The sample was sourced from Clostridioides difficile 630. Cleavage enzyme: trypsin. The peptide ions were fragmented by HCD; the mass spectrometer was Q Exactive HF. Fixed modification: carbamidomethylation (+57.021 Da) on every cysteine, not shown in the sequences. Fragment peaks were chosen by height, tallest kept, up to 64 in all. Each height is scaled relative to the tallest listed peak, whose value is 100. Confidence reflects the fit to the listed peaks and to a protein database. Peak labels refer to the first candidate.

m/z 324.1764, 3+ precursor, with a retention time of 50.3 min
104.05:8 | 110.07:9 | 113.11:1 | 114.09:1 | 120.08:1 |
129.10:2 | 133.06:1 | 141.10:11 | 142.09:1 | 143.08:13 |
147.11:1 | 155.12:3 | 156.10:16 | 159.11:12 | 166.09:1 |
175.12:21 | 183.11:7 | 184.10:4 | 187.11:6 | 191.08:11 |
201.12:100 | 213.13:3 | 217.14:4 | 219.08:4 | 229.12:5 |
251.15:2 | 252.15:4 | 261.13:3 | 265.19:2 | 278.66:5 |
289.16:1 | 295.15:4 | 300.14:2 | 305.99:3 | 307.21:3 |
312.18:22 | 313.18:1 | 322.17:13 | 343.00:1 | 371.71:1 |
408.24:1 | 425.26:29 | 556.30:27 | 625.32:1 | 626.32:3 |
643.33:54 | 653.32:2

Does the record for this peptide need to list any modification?
Modifications to report: none.

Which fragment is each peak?
y1+	175.12
y2+	312.18
y3+	425.26
y3++	213.13
y4+	556.30
y4++	278.66
y5+	643.33
y5++	322.17
y6++	371.71
b2+	229.12
y2-NH3+	295.15
y3-NH3+	408.24
y5-H2O+	625.32
a2+	201.12
VS-CO internal	159.11
VS internal	187.11
SM-CO internal	191.08
SM internal	219.08
IH internal	251.15
immonium M	104.05
immonium H	110.07

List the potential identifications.
DIVSMIHR, secure

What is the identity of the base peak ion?
At m/z 201.12 the ion is a2+, which denotes the first 2 residues (DI), charge 1+, minus CO.

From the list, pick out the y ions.
y1, y2, y3, y4, y5 and y6.